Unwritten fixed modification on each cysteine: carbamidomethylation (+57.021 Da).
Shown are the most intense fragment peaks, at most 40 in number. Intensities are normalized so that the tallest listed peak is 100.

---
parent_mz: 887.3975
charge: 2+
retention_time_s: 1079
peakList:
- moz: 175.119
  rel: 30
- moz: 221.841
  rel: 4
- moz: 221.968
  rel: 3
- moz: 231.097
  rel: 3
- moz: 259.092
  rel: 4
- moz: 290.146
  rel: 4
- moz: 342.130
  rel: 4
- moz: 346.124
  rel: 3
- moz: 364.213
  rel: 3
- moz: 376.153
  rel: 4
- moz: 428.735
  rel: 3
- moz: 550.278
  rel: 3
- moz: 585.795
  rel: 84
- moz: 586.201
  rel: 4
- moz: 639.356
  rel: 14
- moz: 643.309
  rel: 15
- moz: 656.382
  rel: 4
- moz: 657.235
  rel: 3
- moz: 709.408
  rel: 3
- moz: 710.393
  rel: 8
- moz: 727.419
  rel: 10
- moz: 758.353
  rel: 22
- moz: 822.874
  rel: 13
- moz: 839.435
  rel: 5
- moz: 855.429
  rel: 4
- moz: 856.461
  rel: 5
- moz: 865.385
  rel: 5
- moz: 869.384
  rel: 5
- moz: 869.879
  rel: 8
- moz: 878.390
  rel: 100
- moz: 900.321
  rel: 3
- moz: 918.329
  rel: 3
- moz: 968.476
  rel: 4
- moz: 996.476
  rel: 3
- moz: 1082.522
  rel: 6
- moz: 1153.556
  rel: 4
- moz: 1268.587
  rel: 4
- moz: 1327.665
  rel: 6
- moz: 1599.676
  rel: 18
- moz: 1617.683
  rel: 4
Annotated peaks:
- y(1) +R, 175.119
- y(2) +D, 290.146
- y(5) +PLR, 656.382
- y(6) +A, 727.419
- y(7) +E, 856.461
- y(7)(2+), 428.735
- y(9)(2+) +NE, 550.278
- y(10)(2+) +A, 585.795
- y(11)(2+) +D, 643.309
- y(13)(2+) +TE, 758.353
- y(14)(2+) +E, 822.874
- b(2) +EE, 259.092
- b(8), 918.329
- b(14), 1599.676
- y(5)-NH3, 639.356
- y(6)-H2O, 709.408
- y(6)-NH3, 710.393
- y(7)-NH3, 839.435
- y(8)-NH3, 968.476
- y(9)-NH3, 1082.522
- y(10)-NH3, 1153.556
- y(11)-NH3, 1268.587
- b(3)-H2O, 342.130
- b(5)-H2O, 586.201
- b(6)-H2O, 657.235
- b(8)-H2O, 900.321
- a(2), 231.097
- precursor-H2O(2+), 878.390
- internal-TED, 346.124
Hits:
1. EETEDANEEAPLRDR (0.99)
Modifications: none | Molecular formula: C70H112N22O32 | Mass error: -0.5 ppm | Protein: Sarcalumenin (SRL, Q86TD4) | Organism: Homo sapiens | Neutral mass: 1772.780 Da | Order not fixed by the main ion series: T3-E4, N7-E8, P11-R13

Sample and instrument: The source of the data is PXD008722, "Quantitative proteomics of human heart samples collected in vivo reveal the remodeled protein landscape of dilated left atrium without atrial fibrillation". The sample was taken from Homo sapiens. Experimental condition: material: right atrium biopsy; clinical group: mitral valve regurgitation; fraction: 3. Digestion enzyme: trypsin. The mass spectrometer used was Q Exactive, with HCD as the fragmentation method.